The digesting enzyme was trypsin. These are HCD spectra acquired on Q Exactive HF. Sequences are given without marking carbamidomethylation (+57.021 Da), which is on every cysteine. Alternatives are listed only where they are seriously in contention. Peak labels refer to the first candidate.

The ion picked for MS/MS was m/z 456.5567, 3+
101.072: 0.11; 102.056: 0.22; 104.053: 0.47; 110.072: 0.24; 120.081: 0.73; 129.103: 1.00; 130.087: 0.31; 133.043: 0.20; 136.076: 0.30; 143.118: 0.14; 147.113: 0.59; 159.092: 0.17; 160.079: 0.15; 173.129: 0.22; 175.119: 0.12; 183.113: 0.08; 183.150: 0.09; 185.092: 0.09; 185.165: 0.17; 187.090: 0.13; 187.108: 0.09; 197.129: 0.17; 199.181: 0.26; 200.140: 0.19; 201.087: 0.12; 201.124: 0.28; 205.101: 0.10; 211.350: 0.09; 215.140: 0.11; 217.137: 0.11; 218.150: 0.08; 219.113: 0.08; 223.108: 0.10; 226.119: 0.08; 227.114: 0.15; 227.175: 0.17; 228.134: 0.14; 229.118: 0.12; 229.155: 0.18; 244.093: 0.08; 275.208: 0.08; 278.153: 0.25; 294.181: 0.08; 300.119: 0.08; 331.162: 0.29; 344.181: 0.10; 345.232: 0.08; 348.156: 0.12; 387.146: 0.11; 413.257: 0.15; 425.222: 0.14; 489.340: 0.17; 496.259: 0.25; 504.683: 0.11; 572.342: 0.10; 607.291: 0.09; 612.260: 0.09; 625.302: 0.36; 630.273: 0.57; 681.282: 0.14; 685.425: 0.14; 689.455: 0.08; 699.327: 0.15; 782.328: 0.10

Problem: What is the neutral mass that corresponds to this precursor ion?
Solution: It is 1366.648 Da, since (m/z − 1.00728) × 3 gives that value.

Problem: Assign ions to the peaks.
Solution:
| m/z | ion |
|---|---|
| 147.113 | y1 +K |
| 278.153 | y2 +M |
| 425.222 | y3 +F |
| 496.259 | y4 +A |
| 625.302 | y5 +E |
| 331.162 | b3 +KSD |
| 630.273 | b6 +PSD |
| 129.103 | y1-18 |
| 130.087 | y1-17 |
| 607.291 | y5-18 |
| 612.260 | b6-18 |
| 300.119 | internal SDP |
| 348.156 | internal EAF |
| 102.056 | E immonium |
| 104.053 | M immonium |
| 120.081 | F immonium |

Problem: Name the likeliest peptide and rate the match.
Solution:
- KSDPSDIEAFMK - 99%

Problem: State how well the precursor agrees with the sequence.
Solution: The error is +3.2 ppm, given a calculated m/z of 456.5552.